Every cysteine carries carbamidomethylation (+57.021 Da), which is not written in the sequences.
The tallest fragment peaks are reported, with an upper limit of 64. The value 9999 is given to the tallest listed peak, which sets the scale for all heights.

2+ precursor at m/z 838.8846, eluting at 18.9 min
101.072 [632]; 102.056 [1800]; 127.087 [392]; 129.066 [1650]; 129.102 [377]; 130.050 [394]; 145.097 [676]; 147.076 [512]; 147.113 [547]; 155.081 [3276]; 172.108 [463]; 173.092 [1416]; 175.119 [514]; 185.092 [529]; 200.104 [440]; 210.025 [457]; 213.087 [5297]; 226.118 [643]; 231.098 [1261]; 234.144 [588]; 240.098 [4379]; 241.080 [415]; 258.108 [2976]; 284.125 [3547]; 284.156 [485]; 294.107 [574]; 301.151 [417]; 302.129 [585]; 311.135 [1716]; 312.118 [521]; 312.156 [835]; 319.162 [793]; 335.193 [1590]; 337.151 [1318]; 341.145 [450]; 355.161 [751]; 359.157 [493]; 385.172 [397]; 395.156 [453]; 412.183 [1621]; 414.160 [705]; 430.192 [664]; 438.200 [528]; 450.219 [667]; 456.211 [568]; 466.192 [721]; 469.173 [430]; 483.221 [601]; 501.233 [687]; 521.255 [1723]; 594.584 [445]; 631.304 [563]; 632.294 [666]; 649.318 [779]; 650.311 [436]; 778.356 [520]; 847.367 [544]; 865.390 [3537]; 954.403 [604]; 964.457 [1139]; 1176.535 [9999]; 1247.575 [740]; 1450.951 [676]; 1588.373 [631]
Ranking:
- ATEQAPDVSEQADTSK, probability 0.99
Calculated monoisotopic mass: 1675.7537 Da; Share of listed intensity explained: 75%; Source protein: Cell cycle and apoptosis regulator protein 2 (Ccar2, Q8VDP4); Position in protein: 463-478; Specificity: one end was not made by the enzyme; Order taken from the database: A1-T2, E3-Q4, P6-D7
Peak identities:
101.072 [632] (Q immonium); 102.056 [1800] (E immonium); 127.087 [392] (?); 129.066 [1650] (?); 129.102 [377] (y1-H2O); 130.050 [394] (?); 145.097 [676] (a2); 147.076 [512] (?); 147.113 [547] (y1); 155.081 [3276] (b2-H2O); 172.108 [463] (int QA-CO); 173.092 [1416] (b2); 175.119 [514] (?); 185.092 [529] (int PD-CO); 200.104 [440] (int QA); 210.025 [457] (?); 213.087 [5297] (int PD); 226.118 [643] (?); 231.098 [1261] (int TE); 234.144 [588] (y2); 240.098 [4379] (int EQ-H2O); 241.080 [415] (?); 258.108 [2976] (int EQ); 284.125 [3547] (b3-H2O); 284.156 [485] (?); 294.107 [574] (?); 301.151 [417] (?); 302.129 [585] (?); 311.135 [1716] (?); 312.118 [521] (?); 312.156 [835] (int PDV); 319.162 [793] (?); 335.193 [1590] (y3); 337.151 [1318] (?); 341.145 [450] (int TEQ-H2O); 355.161 [751] (?); 359.157 [493] (int TEQ); 385.172 [397] (?); 395.156 [453] (?); 412.183 [1621] (b4-H2O); 414.160 [705] (?); 430.192 [664] (b4); 438.200 [528] (?); 450.219 [667] (y4); 456.211 [568] (?); 466.192 [721] (?); 469.173 [430] (?); 483.221 [601] (b5-H2O); 501.233 [687] (b5); 521.255 [1723] (y5); 594.584 [445] (?); 631.304 [563] (y6-H2O); 632.294 [666] (y6-NH3); 649.318 [779] (y6); 650.311 [436] (?); 778.356 [520] (y7); 847.367 [544] (y8-H2O); 865.390 [3537] (y8); 954.403 [604] (?); 964.457 [1139] (y9); 1176.535 [9999] (y11); 1247.575 [740] (y12); 1450.951 [676] (?); 1588.373 [631] (?)

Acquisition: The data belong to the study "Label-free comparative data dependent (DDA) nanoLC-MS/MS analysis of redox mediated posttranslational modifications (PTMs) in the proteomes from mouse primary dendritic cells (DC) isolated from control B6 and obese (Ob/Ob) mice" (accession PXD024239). Source species: Mus musculus. Splenic dendritic cells (Flt3-L expanded) lysed; reduced (TCEP), alkylated (iodoacetamide), digested with Lys-C, trypsin and Glu-C; C18 desalted. Easy nLC 1000, 120 min gradient, Q Exactive HF positive DDA top15 HCD; technical duplicates. Proteins were proteolysed with trypsin. The instrument in this experiment was Q Exactive HF.